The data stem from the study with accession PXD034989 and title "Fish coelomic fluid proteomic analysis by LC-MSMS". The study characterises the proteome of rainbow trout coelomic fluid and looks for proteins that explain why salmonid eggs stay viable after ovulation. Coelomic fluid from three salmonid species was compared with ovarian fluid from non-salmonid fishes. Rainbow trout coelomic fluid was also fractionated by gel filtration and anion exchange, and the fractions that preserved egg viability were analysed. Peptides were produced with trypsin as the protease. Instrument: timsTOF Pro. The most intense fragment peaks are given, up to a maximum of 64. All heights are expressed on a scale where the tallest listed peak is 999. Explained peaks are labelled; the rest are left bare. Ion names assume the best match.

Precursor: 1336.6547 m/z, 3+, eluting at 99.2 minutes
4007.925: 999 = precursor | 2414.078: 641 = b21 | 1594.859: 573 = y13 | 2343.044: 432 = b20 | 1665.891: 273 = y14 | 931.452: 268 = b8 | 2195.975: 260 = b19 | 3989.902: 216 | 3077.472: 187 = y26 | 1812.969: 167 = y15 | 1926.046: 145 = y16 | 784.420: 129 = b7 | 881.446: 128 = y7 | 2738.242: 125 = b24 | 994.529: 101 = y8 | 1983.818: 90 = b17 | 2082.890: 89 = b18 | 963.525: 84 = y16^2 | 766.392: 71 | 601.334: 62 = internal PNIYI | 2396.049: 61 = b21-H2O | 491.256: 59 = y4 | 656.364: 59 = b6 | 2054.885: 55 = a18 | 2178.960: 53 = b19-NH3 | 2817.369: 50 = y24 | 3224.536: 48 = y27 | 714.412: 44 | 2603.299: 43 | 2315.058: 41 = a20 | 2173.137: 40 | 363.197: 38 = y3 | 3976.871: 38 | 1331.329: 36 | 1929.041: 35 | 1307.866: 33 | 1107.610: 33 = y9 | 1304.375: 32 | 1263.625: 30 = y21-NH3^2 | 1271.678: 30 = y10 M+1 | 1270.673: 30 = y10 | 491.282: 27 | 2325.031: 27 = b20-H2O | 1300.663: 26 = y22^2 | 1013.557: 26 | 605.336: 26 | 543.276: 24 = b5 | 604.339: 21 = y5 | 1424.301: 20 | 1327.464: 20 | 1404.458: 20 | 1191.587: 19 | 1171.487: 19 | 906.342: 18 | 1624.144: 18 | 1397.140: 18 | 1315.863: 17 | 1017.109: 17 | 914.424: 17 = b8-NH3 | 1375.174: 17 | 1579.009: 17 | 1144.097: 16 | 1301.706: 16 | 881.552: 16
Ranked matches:
1) NLDSLLQM[+15.9949]PYGC[+57.0215]GEQNM[+15.9949]VLFAPNIYILNYLQSTR (99%)
Modified residues: oxidation on M8, carbamidomethylation on C12 and oxidation on M17 | Molecular formula: C177H275N45O55S3 | Theoretical neutral mass: 4006.9267 Da | Mass error: +3.9 ppm | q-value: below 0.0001 | Precursor neutral mass: 4006.942 Da